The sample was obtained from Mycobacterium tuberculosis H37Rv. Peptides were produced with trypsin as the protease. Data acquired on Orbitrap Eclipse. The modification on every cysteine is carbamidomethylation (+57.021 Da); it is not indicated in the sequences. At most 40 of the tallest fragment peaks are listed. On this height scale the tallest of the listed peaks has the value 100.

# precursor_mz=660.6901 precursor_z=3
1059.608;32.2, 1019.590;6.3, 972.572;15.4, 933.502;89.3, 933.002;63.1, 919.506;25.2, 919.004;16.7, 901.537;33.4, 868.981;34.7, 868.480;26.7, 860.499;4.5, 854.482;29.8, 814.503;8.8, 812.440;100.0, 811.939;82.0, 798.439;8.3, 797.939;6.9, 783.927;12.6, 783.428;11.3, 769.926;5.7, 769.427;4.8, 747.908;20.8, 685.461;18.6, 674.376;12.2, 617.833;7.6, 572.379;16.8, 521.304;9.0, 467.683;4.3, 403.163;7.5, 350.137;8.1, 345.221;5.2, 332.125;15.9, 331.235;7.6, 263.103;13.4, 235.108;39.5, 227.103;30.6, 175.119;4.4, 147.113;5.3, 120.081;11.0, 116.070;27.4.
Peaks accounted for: y1 = 116.070 | b11++ = 617.833 | b12++ = 674.376 | b13++ = 747.908 | b14++ = 783.428 | b15++ = 811.939 | b16++ = 868.480 | b17++ = 933.002 | y2-H2O = 227.103 | imm F = 120.081 | b14++ isotope = 783.927 | b15++ isotope = 812.440 | b16++ isotope = 868.981 | b17++ isotope = 933.502
Candidate peptides:
1. SRIPARPPETELFAGIEP (0.90)
Precursor mass error: +0.4 ppm; Matched intensity: 60%; Bond coverage: 7 of 17; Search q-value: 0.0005; Source protein: Mycothiol S-conjugate amidase (mca, P9WJN1); Organism: Mycobacterium tuberculosis; Neutral mass: 1979.048 Da; Order not shown by the fragments: S1-E11
Probable co-eluting peptide: DFSASELGAIAIK (2+, m/z 661.35): y1 = 147.113 | b2 = 263.103 | y3 = 331.235 | b3 = 350.137 | y6 = 572.379 | y7 = 685.461 | y8 = 814.503 | y9 = 901.537 | y10 = 972.572 | y11 = 1059.608